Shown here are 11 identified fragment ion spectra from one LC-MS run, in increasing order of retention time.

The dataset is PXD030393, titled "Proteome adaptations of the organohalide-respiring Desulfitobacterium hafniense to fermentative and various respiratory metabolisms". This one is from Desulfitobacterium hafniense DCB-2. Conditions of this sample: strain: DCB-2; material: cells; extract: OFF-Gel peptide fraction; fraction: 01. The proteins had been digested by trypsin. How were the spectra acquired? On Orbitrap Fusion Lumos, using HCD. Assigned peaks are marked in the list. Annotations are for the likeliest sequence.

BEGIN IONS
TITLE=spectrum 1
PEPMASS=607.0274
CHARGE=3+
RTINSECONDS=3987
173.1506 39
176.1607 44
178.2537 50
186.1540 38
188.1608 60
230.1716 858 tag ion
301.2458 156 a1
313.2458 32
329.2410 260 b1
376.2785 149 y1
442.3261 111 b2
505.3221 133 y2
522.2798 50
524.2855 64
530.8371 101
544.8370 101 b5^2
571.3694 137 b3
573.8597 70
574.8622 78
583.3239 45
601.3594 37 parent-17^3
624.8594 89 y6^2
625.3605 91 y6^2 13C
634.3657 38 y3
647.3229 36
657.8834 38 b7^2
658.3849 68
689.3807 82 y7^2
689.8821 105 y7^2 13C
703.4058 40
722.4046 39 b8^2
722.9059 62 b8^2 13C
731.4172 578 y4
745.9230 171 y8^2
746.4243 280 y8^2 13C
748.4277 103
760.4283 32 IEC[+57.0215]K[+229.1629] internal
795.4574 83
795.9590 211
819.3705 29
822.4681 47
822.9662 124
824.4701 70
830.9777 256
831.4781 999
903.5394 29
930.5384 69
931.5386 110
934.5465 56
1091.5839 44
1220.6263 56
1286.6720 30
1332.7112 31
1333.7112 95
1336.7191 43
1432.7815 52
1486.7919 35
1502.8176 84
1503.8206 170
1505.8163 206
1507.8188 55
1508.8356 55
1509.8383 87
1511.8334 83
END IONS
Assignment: [+229.1629]-VIEC[+57.0215]K[+229.1629]PEEK[+229.1629] [very strong, 99%]

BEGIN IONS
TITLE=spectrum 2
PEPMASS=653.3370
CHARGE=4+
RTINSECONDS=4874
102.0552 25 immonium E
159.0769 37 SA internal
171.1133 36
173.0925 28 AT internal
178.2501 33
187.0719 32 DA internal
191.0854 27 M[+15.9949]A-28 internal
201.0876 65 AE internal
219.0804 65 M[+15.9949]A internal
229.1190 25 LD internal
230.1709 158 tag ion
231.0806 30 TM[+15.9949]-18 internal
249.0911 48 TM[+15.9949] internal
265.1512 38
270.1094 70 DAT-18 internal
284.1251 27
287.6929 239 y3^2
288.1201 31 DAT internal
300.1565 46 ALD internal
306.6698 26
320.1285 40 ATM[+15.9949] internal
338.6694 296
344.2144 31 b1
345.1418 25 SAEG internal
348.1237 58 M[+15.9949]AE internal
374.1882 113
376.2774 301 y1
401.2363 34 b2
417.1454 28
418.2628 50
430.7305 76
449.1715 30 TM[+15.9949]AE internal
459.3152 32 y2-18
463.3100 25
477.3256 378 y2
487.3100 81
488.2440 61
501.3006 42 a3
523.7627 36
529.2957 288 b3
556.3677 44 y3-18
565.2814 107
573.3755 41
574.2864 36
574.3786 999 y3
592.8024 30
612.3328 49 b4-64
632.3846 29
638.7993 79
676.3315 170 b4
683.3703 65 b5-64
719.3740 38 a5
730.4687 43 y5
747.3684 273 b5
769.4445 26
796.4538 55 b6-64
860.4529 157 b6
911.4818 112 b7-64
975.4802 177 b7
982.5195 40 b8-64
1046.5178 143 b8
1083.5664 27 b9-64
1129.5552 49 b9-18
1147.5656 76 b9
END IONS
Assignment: [+229.1629]-NGQM[+15.9949]ALDATM[+15.9949]AEVSAEGVPTK[+229.1629] [very strong, 99%]

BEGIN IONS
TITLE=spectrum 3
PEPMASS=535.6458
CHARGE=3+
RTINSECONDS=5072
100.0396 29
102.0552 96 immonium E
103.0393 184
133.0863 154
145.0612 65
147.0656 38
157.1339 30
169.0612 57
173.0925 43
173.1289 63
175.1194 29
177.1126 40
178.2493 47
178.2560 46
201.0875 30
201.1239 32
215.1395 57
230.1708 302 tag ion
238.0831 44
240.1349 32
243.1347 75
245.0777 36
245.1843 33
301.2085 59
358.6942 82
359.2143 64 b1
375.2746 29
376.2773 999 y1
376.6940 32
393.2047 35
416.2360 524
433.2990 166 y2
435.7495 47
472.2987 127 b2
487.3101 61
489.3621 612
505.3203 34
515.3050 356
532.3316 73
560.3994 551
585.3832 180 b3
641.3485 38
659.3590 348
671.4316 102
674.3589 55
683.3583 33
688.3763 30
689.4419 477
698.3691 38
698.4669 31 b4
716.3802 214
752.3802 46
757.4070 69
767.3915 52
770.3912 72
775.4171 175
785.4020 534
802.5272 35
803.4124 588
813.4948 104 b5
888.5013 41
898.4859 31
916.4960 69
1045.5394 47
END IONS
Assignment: [+229.1629]-EILIDEETGK[+229.1629] [very strong, 99%]

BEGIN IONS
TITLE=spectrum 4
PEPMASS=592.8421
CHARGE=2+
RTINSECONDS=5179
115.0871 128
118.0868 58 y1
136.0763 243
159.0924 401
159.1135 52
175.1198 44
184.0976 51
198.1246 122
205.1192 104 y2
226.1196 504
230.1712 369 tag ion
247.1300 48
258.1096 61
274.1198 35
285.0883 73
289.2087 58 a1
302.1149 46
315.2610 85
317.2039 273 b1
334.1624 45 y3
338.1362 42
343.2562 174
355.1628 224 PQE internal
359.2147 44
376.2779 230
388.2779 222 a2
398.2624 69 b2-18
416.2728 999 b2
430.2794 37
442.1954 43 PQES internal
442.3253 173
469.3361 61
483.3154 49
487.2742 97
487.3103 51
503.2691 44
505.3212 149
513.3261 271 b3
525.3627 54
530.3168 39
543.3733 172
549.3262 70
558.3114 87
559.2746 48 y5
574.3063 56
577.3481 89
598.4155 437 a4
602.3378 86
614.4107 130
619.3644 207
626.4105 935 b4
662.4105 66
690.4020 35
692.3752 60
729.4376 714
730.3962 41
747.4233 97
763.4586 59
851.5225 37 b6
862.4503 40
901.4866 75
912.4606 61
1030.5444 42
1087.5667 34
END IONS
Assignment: [+229.1629]-SVPIPQESV [very strong, 99%]

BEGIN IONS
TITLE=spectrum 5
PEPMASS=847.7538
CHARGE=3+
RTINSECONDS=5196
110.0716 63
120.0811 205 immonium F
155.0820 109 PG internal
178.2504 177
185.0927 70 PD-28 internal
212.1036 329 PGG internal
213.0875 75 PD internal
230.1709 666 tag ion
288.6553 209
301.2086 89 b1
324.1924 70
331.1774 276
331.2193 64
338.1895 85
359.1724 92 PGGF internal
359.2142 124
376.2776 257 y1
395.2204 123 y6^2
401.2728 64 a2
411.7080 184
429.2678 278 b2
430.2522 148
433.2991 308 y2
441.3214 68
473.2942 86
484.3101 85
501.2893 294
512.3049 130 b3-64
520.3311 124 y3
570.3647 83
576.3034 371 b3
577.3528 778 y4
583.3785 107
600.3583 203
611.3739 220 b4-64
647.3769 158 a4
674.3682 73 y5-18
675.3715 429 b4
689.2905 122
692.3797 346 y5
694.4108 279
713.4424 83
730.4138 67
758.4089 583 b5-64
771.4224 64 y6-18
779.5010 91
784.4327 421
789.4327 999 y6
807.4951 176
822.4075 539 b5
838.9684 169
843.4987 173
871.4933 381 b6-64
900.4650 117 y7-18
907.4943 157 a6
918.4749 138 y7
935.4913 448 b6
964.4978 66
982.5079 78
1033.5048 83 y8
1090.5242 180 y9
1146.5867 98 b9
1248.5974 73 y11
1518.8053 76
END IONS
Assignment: [+229.1629]-AQM[+15.9949]VM[+15.9949]LPGGFSAGDEPDGSGK[+229.1629] [very strong, 99%]

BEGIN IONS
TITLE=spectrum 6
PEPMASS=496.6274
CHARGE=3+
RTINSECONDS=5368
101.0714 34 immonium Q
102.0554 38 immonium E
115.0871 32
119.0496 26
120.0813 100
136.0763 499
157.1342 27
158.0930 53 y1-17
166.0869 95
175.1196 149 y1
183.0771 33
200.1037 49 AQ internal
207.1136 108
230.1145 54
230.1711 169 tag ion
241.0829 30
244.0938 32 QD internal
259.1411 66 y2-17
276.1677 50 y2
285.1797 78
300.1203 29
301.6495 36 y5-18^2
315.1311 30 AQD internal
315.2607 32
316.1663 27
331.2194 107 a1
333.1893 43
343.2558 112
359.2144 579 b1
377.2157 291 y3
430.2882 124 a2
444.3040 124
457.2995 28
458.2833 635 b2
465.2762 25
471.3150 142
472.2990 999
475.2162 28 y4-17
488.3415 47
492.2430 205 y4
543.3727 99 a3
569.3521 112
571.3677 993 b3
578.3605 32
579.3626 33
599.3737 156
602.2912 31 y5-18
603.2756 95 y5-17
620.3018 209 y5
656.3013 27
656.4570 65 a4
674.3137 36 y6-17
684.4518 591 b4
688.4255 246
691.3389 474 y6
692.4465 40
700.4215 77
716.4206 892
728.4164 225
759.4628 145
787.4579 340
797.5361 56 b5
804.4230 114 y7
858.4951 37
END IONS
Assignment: [+229.1629]-EVLLIAQDTTR [very strong, 99%]

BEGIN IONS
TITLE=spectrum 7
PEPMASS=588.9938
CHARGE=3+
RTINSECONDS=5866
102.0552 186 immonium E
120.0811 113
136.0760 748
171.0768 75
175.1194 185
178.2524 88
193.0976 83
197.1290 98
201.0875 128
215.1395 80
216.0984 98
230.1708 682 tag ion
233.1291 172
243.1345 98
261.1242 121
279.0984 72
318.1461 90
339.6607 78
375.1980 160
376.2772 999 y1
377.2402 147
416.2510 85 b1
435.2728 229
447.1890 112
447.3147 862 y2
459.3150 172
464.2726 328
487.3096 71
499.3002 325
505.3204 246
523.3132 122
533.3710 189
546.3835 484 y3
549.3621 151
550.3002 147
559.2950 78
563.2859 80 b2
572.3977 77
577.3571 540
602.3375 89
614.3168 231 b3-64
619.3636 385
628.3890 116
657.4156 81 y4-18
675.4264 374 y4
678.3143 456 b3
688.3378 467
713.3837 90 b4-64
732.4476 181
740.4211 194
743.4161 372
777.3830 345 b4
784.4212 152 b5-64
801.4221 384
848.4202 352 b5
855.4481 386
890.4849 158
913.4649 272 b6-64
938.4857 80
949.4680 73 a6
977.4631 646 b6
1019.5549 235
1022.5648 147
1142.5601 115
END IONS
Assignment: [+229.1629]-WM[+15.9949]DVAEIEVAK[+229.1629] [very strong, 99%]

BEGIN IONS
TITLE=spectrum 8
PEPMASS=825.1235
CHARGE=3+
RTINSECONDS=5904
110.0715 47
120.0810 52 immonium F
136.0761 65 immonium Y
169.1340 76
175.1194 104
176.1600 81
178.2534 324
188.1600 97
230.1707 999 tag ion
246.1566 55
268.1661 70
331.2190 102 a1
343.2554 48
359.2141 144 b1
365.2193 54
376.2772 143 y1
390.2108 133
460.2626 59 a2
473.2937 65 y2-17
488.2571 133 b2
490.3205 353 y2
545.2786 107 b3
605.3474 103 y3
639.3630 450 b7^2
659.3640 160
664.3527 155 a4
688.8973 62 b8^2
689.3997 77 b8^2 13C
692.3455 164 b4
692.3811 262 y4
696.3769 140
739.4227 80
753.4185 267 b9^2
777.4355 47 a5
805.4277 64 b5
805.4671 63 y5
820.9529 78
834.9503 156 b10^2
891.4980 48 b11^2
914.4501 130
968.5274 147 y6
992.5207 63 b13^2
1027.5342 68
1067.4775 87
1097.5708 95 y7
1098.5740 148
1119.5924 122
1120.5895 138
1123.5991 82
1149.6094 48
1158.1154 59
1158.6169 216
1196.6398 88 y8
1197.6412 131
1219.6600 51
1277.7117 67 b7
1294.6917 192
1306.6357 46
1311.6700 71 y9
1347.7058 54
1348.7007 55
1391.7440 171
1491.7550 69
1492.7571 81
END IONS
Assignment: [+229.1629]-EEGFIK[+229.1629]DVEYISDNK[+229.1629] [very strong, 99%]

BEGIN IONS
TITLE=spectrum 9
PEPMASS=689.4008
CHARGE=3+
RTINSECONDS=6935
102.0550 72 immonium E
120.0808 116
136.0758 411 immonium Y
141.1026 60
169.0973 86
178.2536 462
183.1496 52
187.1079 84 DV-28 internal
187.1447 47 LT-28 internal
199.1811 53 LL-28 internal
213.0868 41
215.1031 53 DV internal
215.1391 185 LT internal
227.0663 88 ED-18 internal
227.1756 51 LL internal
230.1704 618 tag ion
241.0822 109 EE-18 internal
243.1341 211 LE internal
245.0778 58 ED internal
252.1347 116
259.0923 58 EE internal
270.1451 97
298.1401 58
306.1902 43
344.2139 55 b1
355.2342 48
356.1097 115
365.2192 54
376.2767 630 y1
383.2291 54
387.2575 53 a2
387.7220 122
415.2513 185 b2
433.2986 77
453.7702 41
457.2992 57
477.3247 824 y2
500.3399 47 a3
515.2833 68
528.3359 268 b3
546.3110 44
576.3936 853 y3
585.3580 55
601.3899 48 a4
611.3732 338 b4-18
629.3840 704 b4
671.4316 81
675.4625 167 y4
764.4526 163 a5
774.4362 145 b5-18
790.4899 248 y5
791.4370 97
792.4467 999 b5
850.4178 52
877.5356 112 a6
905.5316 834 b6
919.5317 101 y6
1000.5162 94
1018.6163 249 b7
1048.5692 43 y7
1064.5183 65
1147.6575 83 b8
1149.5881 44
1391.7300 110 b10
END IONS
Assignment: [+229.1629]-NALTYLLEEDVVTK[+229.1629] [very strong, 99%]

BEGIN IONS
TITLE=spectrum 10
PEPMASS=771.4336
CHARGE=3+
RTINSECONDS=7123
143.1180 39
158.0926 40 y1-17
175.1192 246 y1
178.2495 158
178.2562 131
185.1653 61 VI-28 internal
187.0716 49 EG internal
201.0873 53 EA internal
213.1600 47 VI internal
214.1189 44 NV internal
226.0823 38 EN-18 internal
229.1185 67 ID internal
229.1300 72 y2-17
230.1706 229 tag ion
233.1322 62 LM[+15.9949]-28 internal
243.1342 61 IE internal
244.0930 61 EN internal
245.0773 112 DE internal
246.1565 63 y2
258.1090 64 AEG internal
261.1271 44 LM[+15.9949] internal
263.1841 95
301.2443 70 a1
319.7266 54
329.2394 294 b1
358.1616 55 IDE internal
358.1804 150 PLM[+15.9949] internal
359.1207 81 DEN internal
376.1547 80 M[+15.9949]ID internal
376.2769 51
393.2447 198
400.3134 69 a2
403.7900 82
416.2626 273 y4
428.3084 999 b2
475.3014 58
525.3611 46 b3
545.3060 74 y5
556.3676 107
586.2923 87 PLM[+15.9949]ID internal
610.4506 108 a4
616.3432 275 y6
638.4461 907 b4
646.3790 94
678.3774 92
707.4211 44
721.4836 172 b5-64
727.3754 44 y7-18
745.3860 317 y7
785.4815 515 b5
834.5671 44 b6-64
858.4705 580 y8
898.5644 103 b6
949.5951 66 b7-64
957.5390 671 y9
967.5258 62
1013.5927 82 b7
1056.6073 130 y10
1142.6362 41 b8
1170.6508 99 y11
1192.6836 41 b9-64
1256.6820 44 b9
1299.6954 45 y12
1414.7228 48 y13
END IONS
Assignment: [+229.1629]-VVPLM[+15.9949]IDENVVIEAEGIAR [very strong, 99%]

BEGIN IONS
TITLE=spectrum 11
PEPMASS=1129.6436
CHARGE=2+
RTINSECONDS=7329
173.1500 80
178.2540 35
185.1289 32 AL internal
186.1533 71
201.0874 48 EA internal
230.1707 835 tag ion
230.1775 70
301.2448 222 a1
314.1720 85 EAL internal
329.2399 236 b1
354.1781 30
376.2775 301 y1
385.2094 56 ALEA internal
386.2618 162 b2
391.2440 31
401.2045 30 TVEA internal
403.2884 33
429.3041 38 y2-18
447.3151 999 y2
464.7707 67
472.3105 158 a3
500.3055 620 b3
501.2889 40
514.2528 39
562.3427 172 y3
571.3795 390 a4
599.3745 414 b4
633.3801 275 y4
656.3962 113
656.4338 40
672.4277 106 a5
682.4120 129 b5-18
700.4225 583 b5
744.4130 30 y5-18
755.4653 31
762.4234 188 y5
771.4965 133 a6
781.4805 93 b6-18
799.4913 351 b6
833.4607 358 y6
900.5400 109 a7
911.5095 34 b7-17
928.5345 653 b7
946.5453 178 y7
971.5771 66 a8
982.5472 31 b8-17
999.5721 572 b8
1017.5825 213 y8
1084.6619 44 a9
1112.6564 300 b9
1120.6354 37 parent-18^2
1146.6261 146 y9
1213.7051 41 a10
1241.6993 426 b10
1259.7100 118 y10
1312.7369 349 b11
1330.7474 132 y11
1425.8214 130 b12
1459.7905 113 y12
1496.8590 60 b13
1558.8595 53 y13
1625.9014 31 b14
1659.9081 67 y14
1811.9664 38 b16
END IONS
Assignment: [+229.1629]-VGNVTVEALEAIAEADAK[+229.1629] [very strong, 99%]